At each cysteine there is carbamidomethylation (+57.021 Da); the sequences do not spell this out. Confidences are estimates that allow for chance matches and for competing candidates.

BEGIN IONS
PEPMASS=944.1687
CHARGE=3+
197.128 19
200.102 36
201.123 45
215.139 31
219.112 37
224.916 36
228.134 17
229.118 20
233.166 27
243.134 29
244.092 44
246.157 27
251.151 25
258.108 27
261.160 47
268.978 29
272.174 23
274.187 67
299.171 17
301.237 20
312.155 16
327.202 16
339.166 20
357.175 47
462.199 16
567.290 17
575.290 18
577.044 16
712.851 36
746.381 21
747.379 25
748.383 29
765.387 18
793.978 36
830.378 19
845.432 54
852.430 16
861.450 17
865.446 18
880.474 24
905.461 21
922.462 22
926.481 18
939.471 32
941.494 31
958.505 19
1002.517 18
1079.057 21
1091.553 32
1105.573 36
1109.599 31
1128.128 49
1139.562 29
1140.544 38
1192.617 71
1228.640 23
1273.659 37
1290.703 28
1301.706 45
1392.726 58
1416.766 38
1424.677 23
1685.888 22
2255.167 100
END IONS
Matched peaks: y2+ at 274.187 | y6+ at 746.381 | y7+ at 845.432 | y8+ at 958.505 | y9+ at 1105.573 | y10+ at 1192.617 | y12+ at 1392.726 | y15++ at 865.446 | y19++ at 1079.057 | b2+ at 219.112 | b4+ at 462.199 | b5+ at 575.290 | y8-NH3+ at 941.494 | b20-H2O++ at 1091.553 | int. DQL at 357.175
Peptide matches:
- FADQLVADQLHTVSLSFLVDELDVR - 0.90
Modified residues: none
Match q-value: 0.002
From protein: Adenosine kinase (adoK, A0ABY3Z800)
Residues: 21-45
Species: Streptomyces rimosus
Precursor neutral mass: 2829.484 Da
Residues the ladder does not order: F1-A2, D3-Q4, A7-L10, H11-V13, S14-L15, D20-D23, V24-R25

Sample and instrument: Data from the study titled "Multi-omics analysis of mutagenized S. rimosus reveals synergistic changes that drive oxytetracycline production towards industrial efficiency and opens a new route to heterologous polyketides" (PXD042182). The sample analysed here came from Streptomyces rimosus subsp. rimosus. Proteins were cut into peptides with trypsin. The experiment used Q Exactive HF as its mass spectrometer. Fragment peaks have been charge-reduced to 1+ wherever their charge could be determined.